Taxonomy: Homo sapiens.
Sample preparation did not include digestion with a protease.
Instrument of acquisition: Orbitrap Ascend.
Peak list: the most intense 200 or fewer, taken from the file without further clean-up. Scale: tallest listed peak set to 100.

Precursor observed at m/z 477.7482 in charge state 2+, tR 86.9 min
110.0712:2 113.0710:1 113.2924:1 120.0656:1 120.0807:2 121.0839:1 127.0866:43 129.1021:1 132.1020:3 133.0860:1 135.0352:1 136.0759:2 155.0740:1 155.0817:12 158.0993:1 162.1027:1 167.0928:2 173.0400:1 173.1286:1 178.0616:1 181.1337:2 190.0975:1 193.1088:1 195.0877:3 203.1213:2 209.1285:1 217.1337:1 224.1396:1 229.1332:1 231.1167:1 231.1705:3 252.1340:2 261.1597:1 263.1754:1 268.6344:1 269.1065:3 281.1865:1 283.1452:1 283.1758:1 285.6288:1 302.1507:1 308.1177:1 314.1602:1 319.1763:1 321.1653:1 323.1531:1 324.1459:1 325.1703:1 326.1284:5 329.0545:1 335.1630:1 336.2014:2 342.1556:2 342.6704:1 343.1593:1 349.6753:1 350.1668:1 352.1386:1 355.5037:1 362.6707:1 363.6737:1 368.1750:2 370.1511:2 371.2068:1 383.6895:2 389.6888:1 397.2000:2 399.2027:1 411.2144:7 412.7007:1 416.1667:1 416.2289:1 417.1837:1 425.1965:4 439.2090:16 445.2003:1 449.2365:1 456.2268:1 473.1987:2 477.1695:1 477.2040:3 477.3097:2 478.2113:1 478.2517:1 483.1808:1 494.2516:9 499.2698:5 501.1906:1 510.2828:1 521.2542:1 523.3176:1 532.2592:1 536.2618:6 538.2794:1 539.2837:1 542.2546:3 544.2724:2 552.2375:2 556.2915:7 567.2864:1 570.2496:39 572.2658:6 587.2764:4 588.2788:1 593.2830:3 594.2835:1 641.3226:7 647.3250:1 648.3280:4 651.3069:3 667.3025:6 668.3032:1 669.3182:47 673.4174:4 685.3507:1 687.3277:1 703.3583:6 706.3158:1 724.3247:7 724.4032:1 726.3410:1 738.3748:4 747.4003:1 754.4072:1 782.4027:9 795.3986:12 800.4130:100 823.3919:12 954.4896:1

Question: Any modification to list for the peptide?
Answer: The answer is no.

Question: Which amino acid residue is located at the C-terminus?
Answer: Leucine or isoleucine (L/I)

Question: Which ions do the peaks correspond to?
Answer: y1 +L at 132.1020, y2 +V at 231.1705, y4 +HM at 499.2698, y5 +G at 556.2915, y6 +F at 703.3583, y7 +P at 800.4130, y8 2+ +P at 449.2365, b2 +GP at 155.0817, b3 +P at 252.1340, b4 +F at 399.2027, b5 +G at 456.2268, b6 +H at 593.2830, b7 +M at 724.3247, b8 +V at 823.3919, b7-H2O at 706.3158, a2 at 127.0866, a3 at 224.1396, a4 at 371.2068, a8 at 795.3986, precursor at 954.4896, int GH-CO at 167.0928, int GH at 195.0877, int MV-CO at 203.1213, int MV at 231.1167, int HM at 269.1065, int PFG at 302.1507, int GHM at 326.1284, int FGH at 342.1556, int HMV at 368.1750, int GHMV at 425.1965, int PFGH at 439.2090, int FGHM at 473.1987, int PPFGH at 536.2618, int PFGHM at 570.2496, int PPFGHM at 667.3025, int PFGHMV at 669.3182, imm. H at 110.0712, imm. F at 120.0807, imm. F iso1 at 121.0839, int FGH iso1 at 343.1593, b6 iso1 at 594.2835, int PPFGHM iso1 at 668.3032

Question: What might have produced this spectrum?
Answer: GPPFGHMVL, probability 99%

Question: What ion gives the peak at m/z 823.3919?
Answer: For m/z 823.3919, the assignment is b8: the first 8 residues (GPPFGHMV), charge 1+.

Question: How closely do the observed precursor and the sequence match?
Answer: m/z (calc) = 477.7469; error = +2.7 ppm.